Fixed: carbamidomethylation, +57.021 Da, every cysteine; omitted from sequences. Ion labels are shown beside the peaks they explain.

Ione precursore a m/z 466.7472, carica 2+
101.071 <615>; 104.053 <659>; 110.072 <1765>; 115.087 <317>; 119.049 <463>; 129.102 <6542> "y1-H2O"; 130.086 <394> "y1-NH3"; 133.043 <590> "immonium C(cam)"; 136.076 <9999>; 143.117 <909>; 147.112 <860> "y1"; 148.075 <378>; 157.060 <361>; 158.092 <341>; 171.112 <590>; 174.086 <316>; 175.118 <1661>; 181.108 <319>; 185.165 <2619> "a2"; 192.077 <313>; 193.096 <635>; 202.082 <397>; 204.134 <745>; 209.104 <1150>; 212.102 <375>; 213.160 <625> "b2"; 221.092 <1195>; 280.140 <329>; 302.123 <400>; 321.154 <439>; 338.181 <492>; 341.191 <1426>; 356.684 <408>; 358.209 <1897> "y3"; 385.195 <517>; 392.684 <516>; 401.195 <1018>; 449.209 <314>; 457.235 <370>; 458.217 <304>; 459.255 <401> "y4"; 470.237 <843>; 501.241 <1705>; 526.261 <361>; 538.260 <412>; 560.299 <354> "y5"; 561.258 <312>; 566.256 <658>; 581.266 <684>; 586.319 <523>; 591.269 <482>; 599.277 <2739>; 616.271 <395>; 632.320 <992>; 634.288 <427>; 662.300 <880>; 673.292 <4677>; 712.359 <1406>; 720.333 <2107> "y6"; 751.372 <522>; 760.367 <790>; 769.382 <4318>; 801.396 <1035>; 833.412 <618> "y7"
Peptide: VLCTTPNK, probability 0.90
Mods: only the fixed ones
Precursor error: +0.2 ppm
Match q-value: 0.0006
Protein's organism: Mus musculus
Neutral mass: 931.480 Da

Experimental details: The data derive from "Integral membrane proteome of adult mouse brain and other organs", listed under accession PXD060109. The specimen is from Mus musculus. Sample details: genotype: wild type; material: spleen; extract: integral membrane fraction (carbonate-extracted); time: adult. Proteolysis was carried out with trypsin.